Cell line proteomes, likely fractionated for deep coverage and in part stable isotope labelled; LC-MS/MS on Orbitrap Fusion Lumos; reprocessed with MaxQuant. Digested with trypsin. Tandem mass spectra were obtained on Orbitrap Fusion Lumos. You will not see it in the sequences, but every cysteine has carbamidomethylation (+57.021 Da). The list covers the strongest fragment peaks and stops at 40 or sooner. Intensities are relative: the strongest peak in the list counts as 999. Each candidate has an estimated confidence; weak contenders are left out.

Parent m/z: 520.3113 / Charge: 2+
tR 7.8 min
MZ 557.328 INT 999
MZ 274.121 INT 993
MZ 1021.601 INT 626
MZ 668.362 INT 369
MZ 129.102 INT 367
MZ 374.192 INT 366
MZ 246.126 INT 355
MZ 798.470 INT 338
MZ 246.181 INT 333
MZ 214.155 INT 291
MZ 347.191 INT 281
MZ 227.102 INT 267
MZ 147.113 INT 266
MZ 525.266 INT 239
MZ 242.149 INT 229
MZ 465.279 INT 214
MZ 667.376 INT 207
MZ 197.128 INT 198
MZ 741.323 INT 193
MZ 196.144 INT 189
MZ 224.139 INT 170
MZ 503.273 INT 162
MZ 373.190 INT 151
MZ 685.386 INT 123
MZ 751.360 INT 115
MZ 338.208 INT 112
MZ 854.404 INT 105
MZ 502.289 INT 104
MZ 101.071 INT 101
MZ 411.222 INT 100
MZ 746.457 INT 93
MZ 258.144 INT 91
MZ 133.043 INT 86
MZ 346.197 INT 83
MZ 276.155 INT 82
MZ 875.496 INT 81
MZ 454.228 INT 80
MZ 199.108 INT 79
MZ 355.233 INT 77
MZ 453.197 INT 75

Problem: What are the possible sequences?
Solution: QLIQPIAEK, 99%

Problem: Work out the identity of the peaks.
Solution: 147.113 (y1), 276.155 (y2), 347.191 (y3), 557.328 (y5), 685.386 (y6), 798.470 (y7), 242.149 (b2), 355.233 (b3), 129.102 (y1-18), 258.144 (y2-18), 667.376 (y6-18), 668.362 (y6-17), 224.139 (b2-18), 338.208 (b3-17), 465.279 (b4-18), 746.457 (b7-18), 875.496 (b8-18), 101.071 (a1), 214.155 (a2), 411.222 (int. PIAE)

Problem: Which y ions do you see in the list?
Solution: y1, y2, y3, y5, y6 and y7.

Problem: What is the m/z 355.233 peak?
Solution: That peak, m/z 355.233, is b3: the first 3 residues (QLI), charge 1+.

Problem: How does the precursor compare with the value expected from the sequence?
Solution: A theoretical m/z of 520.3109 puts the error at +0.7 ppm.